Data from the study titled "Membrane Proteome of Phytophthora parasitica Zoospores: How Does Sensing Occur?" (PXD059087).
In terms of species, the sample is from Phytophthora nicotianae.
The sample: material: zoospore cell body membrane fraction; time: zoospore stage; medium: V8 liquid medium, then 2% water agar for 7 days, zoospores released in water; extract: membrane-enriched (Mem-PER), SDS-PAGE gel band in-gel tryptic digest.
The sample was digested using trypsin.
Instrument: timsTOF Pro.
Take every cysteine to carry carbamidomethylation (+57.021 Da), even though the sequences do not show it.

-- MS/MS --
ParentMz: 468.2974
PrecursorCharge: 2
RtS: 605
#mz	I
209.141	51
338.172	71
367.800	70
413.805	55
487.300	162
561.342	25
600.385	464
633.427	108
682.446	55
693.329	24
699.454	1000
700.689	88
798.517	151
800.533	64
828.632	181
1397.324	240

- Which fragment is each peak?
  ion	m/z
y4	487.30
y5 +I	600.39
y6 +V	699.45
y7 +V	798.52
a2	209.14

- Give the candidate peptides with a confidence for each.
  1. HVVIIAQR | very high, 99%

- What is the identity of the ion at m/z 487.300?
  m/z: 487.300 | Ion: y4 | Description: the last 4 residues (IAQR), charge 1+

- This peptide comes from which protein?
  40S ribosomal protein S7 (AM587_10006718, W2G5W2), residues 89 to 96.

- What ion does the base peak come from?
  The peak at m/z 699.454 is y6: the last 6 residues (VIIAQR), charge 1+.